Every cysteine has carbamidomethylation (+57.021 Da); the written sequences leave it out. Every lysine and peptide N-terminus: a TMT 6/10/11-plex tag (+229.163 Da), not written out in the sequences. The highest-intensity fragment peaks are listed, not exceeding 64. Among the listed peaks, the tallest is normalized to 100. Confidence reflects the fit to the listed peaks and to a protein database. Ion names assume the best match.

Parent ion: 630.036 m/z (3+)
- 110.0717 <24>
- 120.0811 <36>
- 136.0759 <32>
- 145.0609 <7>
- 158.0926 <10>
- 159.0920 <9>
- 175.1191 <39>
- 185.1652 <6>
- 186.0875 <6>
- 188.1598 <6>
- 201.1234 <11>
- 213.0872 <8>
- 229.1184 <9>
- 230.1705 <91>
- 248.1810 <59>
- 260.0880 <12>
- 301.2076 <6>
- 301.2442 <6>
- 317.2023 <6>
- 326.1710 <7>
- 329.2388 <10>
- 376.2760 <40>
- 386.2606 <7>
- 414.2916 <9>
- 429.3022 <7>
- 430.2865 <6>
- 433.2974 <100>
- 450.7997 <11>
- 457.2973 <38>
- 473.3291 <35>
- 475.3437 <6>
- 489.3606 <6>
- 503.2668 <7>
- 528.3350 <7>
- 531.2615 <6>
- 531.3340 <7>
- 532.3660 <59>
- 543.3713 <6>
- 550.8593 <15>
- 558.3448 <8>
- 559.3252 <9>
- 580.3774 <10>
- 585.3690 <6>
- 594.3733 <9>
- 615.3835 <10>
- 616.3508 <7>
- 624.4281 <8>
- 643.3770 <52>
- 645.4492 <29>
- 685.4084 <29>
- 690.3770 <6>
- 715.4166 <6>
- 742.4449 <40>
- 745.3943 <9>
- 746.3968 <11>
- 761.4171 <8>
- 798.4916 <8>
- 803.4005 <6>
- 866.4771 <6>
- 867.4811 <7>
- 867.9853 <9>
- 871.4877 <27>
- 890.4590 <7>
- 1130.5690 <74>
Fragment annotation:
376.2760: y1 +K
433.2974: y2 +G
532.3660: y3 +V
645.4492: y4 +L
329.2388: b1 +V
386.2606: b2 +G
457.2973: b3 +A
643.3770: b4 +W
742.4449: b5 +V
871.4877: b6 +E
1130.5690: b9 +SGD
301.2442: a1
429.3022: a3
615.3835: a4
145.0609: internal SG
201.1234: internal VE-28
229.1184: internal VE
260.0880: internal SGD
159.0920: Imm-W
230.1705: tag ion
Sequence: VGAWVESGDILVGK, 0.99
PTMs: only the fixed ones | Elemental formula: C81[13C]8H144N18[15N]2O24 | Calculated monoisotopic mass: 1887.0871 Da | Cleavages seen: 11 of 13 | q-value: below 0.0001 | Measured neutral mass: 1887.086 Da

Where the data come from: Organism: Synechococcus elongatus PCC 7942 = FACHB-805. Experimental condition: strain: PCC 7942; method: TMT labelling, nanoLC-MS/MS Q Exactive HF-X, HCD DDA; mixed conditions: uninduced, 2 h induced, 4 h induced degron system (3 replicates each). The peptides come from proteins digested with trypsin.